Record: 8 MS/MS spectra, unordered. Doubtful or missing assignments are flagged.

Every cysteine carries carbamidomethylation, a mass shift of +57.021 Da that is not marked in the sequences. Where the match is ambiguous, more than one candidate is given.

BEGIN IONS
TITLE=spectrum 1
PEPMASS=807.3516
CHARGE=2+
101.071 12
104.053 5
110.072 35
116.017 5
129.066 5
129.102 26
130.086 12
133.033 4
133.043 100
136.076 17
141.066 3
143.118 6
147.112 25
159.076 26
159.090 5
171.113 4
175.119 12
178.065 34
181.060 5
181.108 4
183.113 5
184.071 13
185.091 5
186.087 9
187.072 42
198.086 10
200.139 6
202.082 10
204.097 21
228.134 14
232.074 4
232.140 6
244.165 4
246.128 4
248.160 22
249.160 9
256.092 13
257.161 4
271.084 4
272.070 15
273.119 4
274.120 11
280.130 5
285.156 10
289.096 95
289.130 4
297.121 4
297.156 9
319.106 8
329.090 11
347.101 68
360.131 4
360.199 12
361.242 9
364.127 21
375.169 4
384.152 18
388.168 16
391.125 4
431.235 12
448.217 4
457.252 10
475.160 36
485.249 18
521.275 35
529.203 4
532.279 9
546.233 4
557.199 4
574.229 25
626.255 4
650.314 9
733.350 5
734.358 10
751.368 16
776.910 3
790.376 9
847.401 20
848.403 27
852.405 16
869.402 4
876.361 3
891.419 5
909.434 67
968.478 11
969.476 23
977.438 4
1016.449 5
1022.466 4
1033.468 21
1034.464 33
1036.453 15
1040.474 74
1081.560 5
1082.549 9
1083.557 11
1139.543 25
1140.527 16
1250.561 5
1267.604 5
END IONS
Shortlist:
- DACQVMGTTECLTK, probability 0.99
PTMs: only the fixed ones; Elemental formula: C63H108N18O25S3; Theoretical neutral mass: 1612.6895 Da
Fragment ions:
- imm Q, 101.071
- imm M, 104.053
- y(1)-H2O, 129.102
- y(1)-NH3, 130.086
- imm C(cam), 133.043
- y(1), 147.112
- a(2), 159.076
- b(2), 187.072
- y(2), 248.160
- a(3), 319.106
- b(3)-H2O, 329.090
- b(3), 347.101
- int ACQ, 360.131
- y(3), 361.242
- int CLT, 375.169
- int TEC, 391.125
- b(4), 475.160
- y(4), 521.275
- a(5), 546.233
- b(5)-NH3, 557.199
- b(5), 574.229
- y(5), 650.314
- y(6)-H2O, 733.350
- y(6), 751.368
- y(7), 852.405
- y(8)-H2O, 891.419
- y(8), 909.434
- y(9)-H2O, 1022.466
- y(9), 1040.474
- y(10), 1139.543
- y(11)-NH3, 1250.561
- y(11), 1267.604

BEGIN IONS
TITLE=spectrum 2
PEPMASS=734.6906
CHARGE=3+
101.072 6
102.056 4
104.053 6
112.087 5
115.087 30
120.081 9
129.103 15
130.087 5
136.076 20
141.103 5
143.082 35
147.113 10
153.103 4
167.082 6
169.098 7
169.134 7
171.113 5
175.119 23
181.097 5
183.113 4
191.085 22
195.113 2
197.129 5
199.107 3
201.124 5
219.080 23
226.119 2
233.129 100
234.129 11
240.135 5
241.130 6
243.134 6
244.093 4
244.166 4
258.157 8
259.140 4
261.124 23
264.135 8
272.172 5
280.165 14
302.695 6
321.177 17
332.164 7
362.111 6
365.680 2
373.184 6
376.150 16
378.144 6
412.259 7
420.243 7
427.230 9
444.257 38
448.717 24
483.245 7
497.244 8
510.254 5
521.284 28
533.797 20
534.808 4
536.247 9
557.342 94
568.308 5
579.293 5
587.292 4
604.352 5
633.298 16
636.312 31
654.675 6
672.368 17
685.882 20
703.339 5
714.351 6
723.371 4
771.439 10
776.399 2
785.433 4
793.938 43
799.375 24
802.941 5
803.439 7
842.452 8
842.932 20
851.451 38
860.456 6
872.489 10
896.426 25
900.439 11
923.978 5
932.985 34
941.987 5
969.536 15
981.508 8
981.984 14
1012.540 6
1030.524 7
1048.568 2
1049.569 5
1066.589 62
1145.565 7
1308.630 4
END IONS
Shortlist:
- AAPYDTRPPS(ph)PPTVDIPATR, probability 0.99
PTMs: phosphorylation on S10; Elemental formula: C94H149N26O33P; Theoretical neutral mass: 2201.0518 Da
Fragment ions:
- imm R-NH3, 112.087
- a(2), 115.087
- imm Y, 136.076
- int AP-CO, 141.103
- b(2), 143.082
- int AP, 169.098
- int PT-CO, 171.113
- y(1), 175.119
- int PT-H2O, 181.097
- int TV-H2O, 183.113
- int PP, 195.113
- int PT, 199.107
- int TV, 201.124
- int PY-CO, 233.129
- b(3), 240.135
- y(2)-H2O, 258.157
- y(2)-NH3, 259.140
- int PY, 261.124
- int PPS(ph), 362.111
- int DTR, 373.184
- int PYD, 376.150
- y(4)-NH3, 427.230
- y(4), 444.257
- int PPTVD, 510.254
- y(10)(2+), 533.797
- int YDTR, 536.247
- y(5), 557.342
- y(11)-H3PO4(2+), 568.308
- int PYDTR, 633.298
- y(6), 672.368
- y(13)(2+), 714.351
- y(7), 771.439
- y(15)-H3PO4(2+), 793.938
- y(15)(2+), 842.932
- y(16)-H3PO4(2+), 851.451
- y(8), 872.489
- y(16)(2+), 900.439
- y(17)-H3PO4(2+), 932.985
- y(9), 969.536
- y(18)-H3PO4(2+), 981.508
- y(10)-NH3, 1049.569
- y(10), 1066.589

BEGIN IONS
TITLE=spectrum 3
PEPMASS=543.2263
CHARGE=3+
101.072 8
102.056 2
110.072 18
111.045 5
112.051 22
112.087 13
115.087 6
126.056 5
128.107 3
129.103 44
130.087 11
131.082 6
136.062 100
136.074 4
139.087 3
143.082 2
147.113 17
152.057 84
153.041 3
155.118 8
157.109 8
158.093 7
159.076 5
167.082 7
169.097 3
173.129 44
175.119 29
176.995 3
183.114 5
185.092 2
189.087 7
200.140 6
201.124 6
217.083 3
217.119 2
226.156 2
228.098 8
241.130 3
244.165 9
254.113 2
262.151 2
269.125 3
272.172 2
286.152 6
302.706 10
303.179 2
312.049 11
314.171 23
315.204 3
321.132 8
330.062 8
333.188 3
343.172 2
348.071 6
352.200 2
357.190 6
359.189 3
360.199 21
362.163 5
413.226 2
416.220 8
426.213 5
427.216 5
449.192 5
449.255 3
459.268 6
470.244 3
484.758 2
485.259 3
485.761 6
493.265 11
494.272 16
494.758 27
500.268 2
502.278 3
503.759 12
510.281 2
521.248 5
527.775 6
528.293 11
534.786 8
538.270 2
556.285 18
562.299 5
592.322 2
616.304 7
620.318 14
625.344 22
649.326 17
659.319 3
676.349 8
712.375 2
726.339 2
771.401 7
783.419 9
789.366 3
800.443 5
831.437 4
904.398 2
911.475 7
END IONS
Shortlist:
- TVS(ph)NHQASPS(ph)VGGAR, probability 0.75
- T(ph)VSNHQASPS(ph)VGGAR, probability 0.10
- TVS(ph)NHQAS(ph)PSVGGAR, probability 0.10
Same sequence; the site is what is uncertain.
Fragment ions for the leading candidate:
- imm Q, 101.072
- imm H, 110.072
- imm R-NH3, 112.087
- y(1)-H2O, 157.109
- y(1)-NH3, 158.093
- a(2), 173.129
- y(1), 175.119
- b(2)-H2O, 183.114
- b(2), 201.124
- y(3)-NH3, 286.152
- y(3), 303.179
- y(4)-NH3, 343.172
- y(4), 360.199
- y(7)(2+), 362.163
- y(5), 459.268
- b(5)-H3PO4, 521.248
- y(6)-H3PO4, 528.293
- y(7)-H3PO4, 625.344
- y(8)-H3PO4, 712.375
- y(9)-H3PO4, 783.419
- y(10)-H3PO4, 911.475

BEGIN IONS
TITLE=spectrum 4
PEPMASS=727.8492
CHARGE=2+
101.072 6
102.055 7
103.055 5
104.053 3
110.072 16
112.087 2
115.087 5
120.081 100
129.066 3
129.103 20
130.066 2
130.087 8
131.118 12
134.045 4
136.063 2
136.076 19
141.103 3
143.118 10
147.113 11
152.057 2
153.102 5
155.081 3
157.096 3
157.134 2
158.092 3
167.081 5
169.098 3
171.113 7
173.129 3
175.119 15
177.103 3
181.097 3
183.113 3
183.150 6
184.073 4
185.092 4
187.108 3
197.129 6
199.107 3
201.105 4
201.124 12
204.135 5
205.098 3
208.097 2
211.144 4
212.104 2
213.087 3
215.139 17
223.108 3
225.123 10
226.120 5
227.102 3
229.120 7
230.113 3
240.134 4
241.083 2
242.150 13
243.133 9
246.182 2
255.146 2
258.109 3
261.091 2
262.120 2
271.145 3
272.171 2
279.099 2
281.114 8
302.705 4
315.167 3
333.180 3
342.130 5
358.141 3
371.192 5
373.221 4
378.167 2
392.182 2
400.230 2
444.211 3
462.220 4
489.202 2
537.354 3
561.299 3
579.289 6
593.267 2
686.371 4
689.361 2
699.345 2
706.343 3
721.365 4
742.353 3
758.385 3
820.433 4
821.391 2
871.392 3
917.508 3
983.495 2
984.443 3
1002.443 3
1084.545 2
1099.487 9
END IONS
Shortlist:
- LQEVYDLMEEGK with an M+1 precursor, probability 0.90
PTMs: none; Elemental formula: C63H100N14O23S; Theoretical neutral mass: 1452.6806 Da
Fragment ions:
- imm Q, 101.072
- imm E, 102.055
- imm M, 104.053
- y(1)-H2O, 129.103
- y(1)-NH3, 130.087
- imm Y, 136.076
- y(1), 147.113
- y(2)-NH3, 187.108
- y(2), 204.135
- b(2)-NH3, 225.123
- b(2), 242.150
- y(3)-H2O, 315.167
- y(3), 333.180
- b(3), 371.192
- y(4)-H2O, 444.211
- y(4), 462.220
- y(5), 593.267
- y(6), 706.343
- y(8), 984.443
Probably mixed in: EIIPMEYPYGSR (2+), giving y(1) 175.119, b(2) 243.133, y(5) 579.289, y(6) 742.353, y(7) 871.392, y(8) 1002.443, y(9) 1099.487

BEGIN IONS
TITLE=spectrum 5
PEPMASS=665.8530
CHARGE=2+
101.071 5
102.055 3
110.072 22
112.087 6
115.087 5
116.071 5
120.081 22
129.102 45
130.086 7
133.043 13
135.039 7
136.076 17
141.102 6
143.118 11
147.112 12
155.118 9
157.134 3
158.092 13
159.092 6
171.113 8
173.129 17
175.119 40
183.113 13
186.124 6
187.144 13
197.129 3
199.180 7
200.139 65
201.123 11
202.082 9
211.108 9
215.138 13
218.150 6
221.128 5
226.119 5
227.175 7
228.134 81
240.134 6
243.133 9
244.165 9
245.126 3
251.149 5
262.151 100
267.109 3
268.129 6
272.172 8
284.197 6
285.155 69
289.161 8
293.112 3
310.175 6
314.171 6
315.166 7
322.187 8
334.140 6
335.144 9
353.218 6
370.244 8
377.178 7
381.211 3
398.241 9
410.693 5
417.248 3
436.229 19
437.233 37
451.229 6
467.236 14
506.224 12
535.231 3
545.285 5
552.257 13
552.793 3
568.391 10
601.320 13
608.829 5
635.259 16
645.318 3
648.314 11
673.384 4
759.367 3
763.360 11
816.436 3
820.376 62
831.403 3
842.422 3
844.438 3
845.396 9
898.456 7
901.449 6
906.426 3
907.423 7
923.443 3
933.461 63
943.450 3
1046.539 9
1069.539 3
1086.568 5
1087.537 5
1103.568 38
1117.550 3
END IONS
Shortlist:
- NLGILGKEEDSR, probability 0.99
PTMs: none; Elemental formula: C55H95N17O21; Theoretical neutral mass: 1329.6888 Da
Fragment ions:
- imm E, 102.055
- imm R-NH3, 112.087
- int LG-CO, 143.118
- y(1)-NH3, 158.092
- int LG, 171.113
- y(1), 175.119
- int GK, 186.124
- int IL-CO, 199.180
- a(2), 200.139
- b(2)-NH3, 211.108
- int IL, 227.175
- b(2), 228.134
- y(2)-NH3, 245.126
- y(2), 262.151
- b(3)-NH3, 268.129
- int LGI, 284.197
- b(3), 285.155
- int GKE, 315.166
- a(4), 370.244
- y(3), 377.178
- b(4)-NH3, 381.211
- b(4), 398.241
- y(7)(2+), 410.693
- y(8)(2+), 467.236
- y(4), 506.224
- y(11)(2+), 608.829
- y(5), 635.259
- y(6), 763.360
- y(7), 820.376
- y(8), 933.461
- y(9), 1046.539
- b(10), 1069.539
- y(10), 1103.568

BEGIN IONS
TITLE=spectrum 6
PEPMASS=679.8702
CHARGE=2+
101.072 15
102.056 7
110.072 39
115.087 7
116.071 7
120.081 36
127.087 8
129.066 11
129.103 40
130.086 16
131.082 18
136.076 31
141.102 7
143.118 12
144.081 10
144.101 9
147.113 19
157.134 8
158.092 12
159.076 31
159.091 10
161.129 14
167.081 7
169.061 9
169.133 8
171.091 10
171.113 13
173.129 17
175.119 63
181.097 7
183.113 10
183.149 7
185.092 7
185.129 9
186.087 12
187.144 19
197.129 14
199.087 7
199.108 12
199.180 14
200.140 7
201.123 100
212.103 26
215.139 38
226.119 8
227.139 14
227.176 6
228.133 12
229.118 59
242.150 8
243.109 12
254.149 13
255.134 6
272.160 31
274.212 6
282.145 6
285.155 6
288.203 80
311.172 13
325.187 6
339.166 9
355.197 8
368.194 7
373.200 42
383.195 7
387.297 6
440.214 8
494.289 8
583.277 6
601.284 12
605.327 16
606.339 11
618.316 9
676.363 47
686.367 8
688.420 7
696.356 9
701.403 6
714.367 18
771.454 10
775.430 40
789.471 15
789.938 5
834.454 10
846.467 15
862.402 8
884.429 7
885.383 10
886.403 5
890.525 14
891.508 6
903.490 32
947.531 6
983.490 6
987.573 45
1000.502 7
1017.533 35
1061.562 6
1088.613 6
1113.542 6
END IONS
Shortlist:
- DLLNGAVATTDLR, probability 0.99
PTMs: none; Elemental formula: C57H99N17O21; Theoretical neutral mass: 1357.7201 Da
Fragment ions:
- y(1)-NH3, 158.092
- y(1), 175.119
- a(2), 201.123
- int GAV, 228.133
- b(2), 229.118
- int AVA, 242.150
- int NGA, 243.109
- int VAT-H2O, 254.149
- int VAT, 272.160
- int LNG, 285.155
- y(2), 288.203
- y(5), 605.327
- y(6), 676.363
- y(7), 775.430
- y(8), 846.467
- y(9), 903.490
- y(10)-NH3, 1000.502
- y(10), 1017.533

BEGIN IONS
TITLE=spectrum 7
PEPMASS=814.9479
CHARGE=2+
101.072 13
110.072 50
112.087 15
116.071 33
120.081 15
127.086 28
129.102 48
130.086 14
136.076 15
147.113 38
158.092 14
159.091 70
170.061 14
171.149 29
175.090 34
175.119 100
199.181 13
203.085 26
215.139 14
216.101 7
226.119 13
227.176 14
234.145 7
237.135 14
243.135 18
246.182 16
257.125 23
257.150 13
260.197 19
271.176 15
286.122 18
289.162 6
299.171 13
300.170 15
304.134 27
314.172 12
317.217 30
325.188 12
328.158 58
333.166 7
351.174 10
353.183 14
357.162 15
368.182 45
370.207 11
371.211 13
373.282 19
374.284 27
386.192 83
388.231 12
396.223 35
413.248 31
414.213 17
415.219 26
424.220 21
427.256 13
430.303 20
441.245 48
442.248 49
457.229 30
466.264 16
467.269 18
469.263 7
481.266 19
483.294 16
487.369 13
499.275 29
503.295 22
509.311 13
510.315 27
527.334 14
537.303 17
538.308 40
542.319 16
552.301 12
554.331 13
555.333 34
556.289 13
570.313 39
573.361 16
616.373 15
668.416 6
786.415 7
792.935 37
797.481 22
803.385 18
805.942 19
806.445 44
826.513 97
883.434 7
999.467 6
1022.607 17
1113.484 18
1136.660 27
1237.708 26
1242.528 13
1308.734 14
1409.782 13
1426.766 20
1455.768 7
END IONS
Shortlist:
- AMTATNGRPILGGTLR, probability 0.90
PTMs: none; Elemental formula: C68H121N23O21S; Theoretical neutral mass: 1627.8828 Da
Fragment ions:
- imm R-NH3, 112.087
- y(1)-NH3, 158.092
- a(2), 175.090
- y(1), 175.119
- b(2), 203.085
- y(2)-NH3, 271.176
- b(3)-H2O, 286.122
- b(3), 304.134
- b(4)-H2O, 357.162
- y(9)-NH3(2+), 483.294
- y(5), 503.295
- y(6), 616.373
- b(8), 803.385
- prec-H2O(2+), 805.942
- prec-NH3(2+), 806.445
- y(8), 826.513
- y(10)-NH3, 1022.607
- y(11)-NH3, 1136.660
- y(12)-NH3, 1237.708
- y(13)-NH3, 1308.734
- y(14)-NH3, 1409.782

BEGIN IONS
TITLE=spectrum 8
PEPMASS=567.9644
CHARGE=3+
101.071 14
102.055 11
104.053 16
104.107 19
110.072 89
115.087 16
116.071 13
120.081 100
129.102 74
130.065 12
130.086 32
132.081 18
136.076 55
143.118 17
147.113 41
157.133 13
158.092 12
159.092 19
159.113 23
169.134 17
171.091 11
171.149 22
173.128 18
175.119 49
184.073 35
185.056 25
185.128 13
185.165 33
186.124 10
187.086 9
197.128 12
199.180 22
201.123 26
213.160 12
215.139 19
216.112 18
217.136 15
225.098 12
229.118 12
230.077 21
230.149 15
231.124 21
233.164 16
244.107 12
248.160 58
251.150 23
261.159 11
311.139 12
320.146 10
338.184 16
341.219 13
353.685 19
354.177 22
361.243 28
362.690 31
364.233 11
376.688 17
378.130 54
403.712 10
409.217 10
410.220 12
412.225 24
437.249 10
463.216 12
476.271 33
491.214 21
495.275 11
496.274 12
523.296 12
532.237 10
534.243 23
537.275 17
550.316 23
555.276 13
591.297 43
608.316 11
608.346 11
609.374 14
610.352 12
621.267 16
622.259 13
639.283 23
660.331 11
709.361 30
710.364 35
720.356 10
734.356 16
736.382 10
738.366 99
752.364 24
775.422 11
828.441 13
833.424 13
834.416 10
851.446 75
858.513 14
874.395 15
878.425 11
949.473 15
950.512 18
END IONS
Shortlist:
- DNGKHSLVIFDDLTK, probability 0.99
PTMs: none; Elemental formula: C75H120N20O25; Theoretical neutral mass: 1700.8733 Da
Fragment ions:
- imm H, 110.072
- y(2)-NH3(2+), 116.071
- imm F, 120.081
- y(1)-H2O, 129.102
- y(1)-NH3, 130.086
- y(1), 147.113
- b(2), 230.077
- y(2)-H2O, 230.149
- y(2), 248.160
- b(6)-H2O(2+), 311.139
- b(6)(2+), 320.146
- int HSL, 338.184
- y(3), 361.243
- b(7)(2+), 376.688
- int FDD, 378.130
- int HSLV, 437.249
- y(4), 476.271
- int IFDD, 491.214
- y(9)-H2O(2+), 523.296
- b(5)-H2O, 534.243
- y(5), 591.297
- b(6)-H2O, 621.267
- b(6)-NH3, 622.259
- b(6), 639.283
- y(6)-H2O, 720.356
- b(7)-H2O, 734.356
- y(6), 738.366
- b(7), 752.364
- b(8)-H2O, 833.424
- b(8)-NH3, 834.416
- prec(2+), 851.446
- y(8), 950.512

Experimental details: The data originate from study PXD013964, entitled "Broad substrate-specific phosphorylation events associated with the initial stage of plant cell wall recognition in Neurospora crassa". Taxon: Neurospora crassa. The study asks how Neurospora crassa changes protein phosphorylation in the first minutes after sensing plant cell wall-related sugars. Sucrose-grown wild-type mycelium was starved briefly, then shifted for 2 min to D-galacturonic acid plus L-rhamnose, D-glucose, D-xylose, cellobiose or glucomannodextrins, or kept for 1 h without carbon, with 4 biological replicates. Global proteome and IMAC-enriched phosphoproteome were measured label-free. The peptides come from proteins digested with trypsin. Acquisition instrument: Q Exactive.